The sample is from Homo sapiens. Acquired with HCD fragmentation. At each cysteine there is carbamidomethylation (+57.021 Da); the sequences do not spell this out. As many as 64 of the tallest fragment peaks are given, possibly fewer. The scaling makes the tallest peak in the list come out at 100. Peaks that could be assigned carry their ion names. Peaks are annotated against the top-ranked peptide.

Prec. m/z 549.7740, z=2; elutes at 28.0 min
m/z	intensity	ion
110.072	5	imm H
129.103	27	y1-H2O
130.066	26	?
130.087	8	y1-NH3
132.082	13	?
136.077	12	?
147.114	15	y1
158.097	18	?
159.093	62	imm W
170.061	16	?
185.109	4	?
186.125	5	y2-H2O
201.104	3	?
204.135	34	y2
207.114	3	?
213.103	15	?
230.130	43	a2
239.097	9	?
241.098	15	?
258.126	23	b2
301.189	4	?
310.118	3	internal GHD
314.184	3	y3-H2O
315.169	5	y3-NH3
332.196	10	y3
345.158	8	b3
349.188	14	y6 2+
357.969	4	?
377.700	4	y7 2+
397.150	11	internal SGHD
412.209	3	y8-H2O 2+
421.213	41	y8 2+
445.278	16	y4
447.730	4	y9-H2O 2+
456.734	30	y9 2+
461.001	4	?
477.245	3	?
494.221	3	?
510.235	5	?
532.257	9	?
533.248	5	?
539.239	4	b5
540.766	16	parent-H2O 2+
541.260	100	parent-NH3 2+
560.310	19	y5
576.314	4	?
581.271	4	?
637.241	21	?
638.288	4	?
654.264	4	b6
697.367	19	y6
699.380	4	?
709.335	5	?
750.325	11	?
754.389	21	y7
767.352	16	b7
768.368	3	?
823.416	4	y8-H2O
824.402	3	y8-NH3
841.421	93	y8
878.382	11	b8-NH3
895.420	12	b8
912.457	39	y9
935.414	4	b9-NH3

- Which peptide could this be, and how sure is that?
  WASGHDLQGK, probability 0.99

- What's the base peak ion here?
  The annotation at m/z 541.260 is parent-NH3 2+, which stands for the whole peptide after loss of ammonia.

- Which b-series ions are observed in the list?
  b2, b3, b5, b6, b7 and b8.

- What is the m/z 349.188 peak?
  The ion y6 2+ gives the peak at m/z 349.188; it corresponds to the last 6 residues (HDLQGK), charge 2+.

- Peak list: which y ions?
  y1, y2, y3, y4, y5, y6, y7, y8 and y9.